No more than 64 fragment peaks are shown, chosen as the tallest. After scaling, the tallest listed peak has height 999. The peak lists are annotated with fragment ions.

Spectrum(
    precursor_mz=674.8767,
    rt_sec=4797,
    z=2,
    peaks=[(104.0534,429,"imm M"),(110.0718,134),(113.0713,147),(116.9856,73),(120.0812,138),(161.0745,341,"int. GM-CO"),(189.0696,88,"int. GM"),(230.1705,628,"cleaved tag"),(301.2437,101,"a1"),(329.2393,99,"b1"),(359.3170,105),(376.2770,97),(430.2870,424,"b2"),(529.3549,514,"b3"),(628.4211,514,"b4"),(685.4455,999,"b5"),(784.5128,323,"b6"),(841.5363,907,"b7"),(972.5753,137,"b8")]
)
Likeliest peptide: [TMT6plex]-VTVVGVGMVGMA
Probability: 0.99
Other possibilities: none
Elemental formula: C56[13C]4H106N13[15N]O16S2; Precursor mass error: -5.1 ppm; Backbone bonds with an ion: 8 of 11; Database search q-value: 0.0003; Protein match: L-lactate dehydrogenase A chain (ldha, Q9PVK5); Location: 24-35; Observed mass: 1347.739 Da

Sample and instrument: The sample analysed here came from Danio rerio. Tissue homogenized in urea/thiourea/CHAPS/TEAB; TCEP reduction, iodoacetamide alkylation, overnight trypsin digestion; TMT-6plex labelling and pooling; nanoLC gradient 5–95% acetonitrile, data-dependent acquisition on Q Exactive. Conditions of this sample: material: liver; time: 21 days exposure. Digestion protease: trypsin. Data acquired on Q Exactive.